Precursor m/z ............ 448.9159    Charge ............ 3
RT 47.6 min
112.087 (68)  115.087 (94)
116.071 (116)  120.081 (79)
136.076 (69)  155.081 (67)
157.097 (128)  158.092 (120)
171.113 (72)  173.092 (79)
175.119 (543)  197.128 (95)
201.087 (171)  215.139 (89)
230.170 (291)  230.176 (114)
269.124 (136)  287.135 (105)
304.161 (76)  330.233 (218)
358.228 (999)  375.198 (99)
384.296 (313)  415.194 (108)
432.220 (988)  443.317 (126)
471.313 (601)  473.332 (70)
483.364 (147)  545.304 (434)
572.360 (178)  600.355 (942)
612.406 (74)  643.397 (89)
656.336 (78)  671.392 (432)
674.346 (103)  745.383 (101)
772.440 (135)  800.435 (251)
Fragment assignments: 358.228 b1, 432.220 y4, 600.355 b3, 471.313 b2, 175.119 y1, 545.304 y5, 671.392 b4, 230.170 whole tag, 800.435 b5, 330.233 a1, 572.360 a3, 201.087 EA internal, 772.440 a5, 443.317 a2, 158.092 y1-NH3, 415.194 y4-NH3, 287.135 y2-NH3, 674.346 y6, 745.383 y7, 375.198 y3, 643.397 a4, 173.092 EA-CO internal, 656.336 y6-H2O, 304.161 y2, 171.113 LG internal, 112.087 immonium R-NH3
Proposed sequence: [TMT6plex]-QLEAELGAER, probability 99%
Precursor mass error: +0.8 ppm
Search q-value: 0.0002
Species: Homo sapiens
Observed mass: 1343.726 Da
Residues whose order the peaks leave open: none

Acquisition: Material from Homo sapiens was analysed. Recorded for this sample: run type: fraction series; material: cells; fraction: 1. Proteolytic enzyme: trypsin. Spectra were recorded on Q Exactive HF using HCD fragmentation.